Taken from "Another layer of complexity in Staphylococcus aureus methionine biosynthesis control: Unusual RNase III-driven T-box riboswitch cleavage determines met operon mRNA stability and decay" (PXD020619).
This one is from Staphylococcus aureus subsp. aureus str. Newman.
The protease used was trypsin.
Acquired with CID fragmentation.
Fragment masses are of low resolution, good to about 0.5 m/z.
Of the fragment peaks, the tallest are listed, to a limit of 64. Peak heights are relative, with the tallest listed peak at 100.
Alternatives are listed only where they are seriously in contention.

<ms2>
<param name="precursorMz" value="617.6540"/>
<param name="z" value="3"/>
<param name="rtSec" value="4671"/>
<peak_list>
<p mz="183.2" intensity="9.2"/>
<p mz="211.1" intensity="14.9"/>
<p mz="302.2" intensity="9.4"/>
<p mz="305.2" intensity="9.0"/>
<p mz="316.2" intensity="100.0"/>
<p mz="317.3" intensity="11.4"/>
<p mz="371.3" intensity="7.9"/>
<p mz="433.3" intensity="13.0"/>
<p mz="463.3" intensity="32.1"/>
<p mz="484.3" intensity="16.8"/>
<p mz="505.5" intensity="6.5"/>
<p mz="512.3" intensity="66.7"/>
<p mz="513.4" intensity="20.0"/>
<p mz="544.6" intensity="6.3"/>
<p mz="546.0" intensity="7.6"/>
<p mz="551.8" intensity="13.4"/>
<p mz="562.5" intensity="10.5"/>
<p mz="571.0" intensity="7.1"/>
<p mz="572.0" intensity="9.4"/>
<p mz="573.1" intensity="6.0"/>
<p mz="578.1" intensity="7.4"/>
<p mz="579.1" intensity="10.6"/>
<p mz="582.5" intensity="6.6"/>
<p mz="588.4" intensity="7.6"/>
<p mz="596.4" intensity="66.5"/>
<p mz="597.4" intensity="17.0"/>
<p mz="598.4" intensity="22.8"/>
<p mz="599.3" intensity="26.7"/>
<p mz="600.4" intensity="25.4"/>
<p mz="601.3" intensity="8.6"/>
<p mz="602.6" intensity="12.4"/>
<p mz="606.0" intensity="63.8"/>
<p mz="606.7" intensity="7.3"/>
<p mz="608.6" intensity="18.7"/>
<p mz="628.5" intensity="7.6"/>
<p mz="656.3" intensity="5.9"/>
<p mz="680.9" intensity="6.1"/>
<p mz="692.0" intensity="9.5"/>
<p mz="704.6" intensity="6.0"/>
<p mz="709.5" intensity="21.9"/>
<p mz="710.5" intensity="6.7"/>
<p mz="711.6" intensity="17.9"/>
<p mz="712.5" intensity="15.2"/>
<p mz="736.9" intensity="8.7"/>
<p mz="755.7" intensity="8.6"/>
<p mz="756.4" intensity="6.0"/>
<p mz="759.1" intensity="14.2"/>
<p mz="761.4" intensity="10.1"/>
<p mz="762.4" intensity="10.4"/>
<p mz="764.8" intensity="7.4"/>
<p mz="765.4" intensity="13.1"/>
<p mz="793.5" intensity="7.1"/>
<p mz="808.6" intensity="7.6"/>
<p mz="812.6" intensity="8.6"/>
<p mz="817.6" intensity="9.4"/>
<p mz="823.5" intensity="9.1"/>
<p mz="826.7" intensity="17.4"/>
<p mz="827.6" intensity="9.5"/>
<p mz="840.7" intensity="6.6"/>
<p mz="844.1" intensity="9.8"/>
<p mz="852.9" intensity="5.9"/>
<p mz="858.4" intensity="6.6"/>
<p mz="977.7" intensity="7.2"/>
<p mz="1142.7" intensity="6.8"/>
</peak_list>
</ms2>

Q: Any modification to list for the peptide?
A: No modifications to list.

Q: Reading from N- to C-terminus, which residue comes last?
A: Lysine [K].

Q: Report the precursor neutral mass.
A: Applying (m/z − 1.00728) × 3 yields 1849.940 Da.

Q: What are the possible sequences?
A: KINELLDSDNLYQSAK [secure]

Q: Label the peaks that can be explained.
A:
mz,ion
305.2,y3
433.3,y4
596.4,y5
709.5,y6
823.5,y7
571.0,y10^2+
598.4,b5
711.6,b6
1142.7,b10
572.0,b10^2+
628.5,b11^2+
817.6,b14^2+
844.1,b15-H2O^2+
597.4,y5 iso1
710.5,y6 iso1

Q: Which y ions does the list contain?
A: y3, y4, y5, y6, y7 and y10.

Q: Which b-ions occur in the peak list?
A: b5, b6, b10, b11 and b14.

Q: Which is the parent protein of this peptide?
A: Uncharacterized protein (NWMN_2223, A0A0H3KA32), residues 82 to 97.